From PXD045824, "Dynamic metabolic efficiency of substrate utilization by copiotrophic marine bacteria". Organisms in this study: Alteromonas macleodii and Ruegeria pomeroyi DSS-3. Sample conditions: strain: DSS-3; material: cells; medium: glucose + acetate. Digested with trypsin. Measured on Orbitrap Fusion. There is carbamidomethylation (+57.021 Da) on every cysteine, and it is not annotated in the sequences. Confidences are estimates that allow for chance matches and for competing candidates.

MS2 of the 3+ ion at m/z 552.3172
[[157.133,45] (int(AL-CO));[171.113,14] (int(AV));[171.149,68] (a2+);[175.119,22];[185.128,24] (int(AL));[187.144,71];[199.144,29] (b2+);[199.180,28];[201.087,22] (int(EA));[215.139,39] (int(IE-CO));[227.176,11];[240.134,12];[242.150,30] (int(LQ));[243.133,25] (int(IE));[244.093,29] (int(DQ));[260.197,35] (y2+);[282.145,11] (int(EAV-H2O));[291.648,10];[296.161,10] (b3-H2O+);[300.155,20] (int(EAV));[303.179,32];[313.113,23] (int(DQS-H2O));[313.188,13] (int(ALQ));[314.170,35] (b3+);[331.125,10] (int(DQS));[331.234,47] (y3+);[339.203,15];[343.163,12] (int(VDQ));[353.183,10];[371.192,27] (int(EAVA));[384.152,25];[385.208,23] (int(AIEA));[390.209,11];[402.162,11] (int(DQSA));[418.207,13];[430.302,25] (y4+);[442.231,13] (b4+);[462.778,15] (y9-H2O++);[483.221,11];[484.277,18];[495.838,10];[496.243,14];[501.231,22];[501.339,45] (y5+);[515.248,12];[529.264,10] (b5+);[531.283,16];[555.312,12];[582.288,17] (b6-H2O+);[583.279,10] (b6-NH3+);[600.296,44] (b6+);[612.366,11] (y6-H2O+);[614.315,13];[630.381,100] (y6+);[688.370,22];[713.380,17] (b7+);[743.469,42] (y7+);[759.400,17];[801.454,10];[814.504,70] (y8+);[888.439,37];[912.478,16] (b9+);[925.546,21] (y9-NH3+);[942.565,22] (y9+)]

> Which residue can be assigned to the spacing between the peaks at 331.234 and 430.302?
The spacing of 99.068 matches valine (V), whose residue mass is 99.068.

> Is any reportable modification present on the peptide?
No.

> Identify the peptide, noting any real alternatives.
VVDQSALQAIEAVALK
Confidence in the match: 0.99

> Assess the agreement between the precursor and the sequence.
The calculated value is m/z 552.3173, and the resulting error is -0.2 ppm.

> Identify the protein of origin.
Sulfate transporter family protein (SPO3058, Q5LNZ4, Ruegeria pomeroyi), residues 476 to 491.